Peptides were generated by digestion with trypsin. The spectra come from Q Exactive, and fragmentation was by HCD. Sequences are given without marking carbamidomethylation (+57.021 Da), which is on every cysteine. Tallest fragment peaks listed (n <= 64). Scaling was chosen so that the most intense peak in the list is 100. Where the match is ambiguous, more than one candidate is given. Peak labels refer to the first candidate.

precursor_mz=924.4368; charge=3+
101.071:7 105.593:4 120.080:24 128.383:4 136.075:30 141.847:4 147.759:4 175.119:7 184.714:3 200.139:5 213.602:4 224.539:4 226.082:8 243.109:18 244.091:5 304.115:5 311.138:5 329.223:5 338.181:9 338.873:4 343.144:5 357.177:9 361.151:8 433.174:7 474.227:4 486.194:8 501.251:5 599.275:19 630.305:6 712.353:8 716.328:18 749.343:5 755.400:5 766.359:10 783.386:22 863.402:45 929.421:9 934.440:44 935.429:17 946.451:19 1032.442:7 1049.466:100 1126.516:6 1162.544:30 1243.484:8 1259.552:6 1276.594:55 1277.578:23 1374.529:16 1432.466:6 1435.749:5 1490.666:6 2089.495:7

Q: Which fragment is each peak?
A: 101.07 -> Q immonium, 120.08 -> F immonium, 136.08 -> Y immonium, 175.12 -> y1, 226.08 -> b2-17, 243.11 -> b2, 244.09 -> int. QD, 304.12 -> int. TSD, 311.14 -> int. YF, 338.18 -> y2, 357.18 -> int. DQL, 486.19 -> b4, 501.25 -> y3, 599.28 -> b5, 712.35 -> b6, 716.33 -> y5, 755.40 -> a7, 766.36 -> b7-17, 783.39 -> b7, 863.40 -> y6, 929.42 -> b8-17, 934.44 -> y7, 946.45 -> b8, 1032.44 -> y8-17, 1049.47 -> y8, 1162.54 -> y9, 1259.55 -> y10-17, 1276.59 -> y10, 1490.67 -> y12

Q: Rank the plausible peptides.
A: NQDQLLAYFTSDVNLN[Deamidated]AFNTYYR
Match confidence: 0.98

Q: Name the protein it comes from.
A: Major allergen Cr-PI (D3JUE9), residues 204 to 226 (not unique: other genes encoding it, 1).

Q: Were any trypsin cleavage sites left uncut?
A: No missed sites.

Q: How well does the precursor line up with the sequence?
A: The theoretical value, m/z 924.4364, yields a relative error of +0.4 ppm.